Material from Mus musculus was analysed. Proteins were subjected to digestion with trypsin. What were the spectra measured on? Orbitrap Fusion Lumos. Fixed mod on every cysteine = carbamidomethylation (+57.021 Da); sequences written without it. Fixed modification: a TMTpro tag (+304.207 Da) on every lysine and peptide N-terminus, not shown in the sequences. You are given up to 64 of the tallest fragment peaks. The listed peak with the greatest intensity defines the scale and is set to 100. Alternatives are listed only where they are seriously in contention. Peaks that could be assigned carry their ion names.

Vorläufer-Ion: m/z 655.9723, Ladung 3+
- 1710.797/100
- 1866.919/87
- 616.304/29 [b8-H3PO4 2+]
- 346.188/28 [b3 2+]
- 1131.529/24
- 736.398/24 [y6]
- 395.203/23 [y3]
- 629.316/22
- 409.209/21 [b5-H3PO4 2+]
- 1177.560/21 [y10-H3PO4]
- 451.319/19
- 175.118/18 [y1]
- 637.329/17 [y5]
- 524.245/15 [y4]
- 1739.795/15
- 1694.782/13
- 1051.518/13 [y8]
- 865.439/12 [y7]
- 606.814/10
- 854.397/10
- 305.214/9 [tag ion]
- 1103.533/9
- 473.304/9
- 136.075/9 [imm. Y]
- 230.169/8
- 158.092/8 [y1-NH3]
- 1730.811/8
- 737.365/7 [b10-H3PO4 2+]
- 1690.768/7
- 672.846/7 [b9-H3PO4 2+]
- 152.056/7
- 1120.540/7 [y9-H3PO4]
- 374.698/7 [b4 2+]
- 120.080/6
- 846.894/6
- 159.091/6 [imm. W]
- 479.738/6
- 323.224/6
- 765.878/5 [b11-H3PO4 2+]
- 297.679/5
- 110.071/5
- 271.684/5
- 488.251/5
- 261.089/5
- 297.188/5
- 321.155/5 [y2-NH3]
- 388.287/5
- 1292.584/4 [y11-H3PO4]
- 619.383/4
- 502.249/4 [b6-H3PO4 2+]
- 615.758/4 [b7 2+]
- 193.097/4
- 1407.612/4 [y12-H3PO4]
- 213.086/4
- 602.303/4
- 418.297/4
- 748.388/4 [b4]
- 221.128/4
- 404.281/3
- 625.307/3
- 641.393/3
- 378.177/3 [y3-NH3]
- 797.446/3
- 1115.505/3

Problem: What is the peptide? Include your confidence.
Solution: RDDGS[Phospho]WEVIEGYR
P(correct): 0.99

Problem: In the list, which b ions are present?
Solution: b3, b4 and b7.

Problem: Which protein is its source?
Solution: Glutamate dehydrogenase 1, mitochondrial (Glud1, P26443), residues 124 to 136.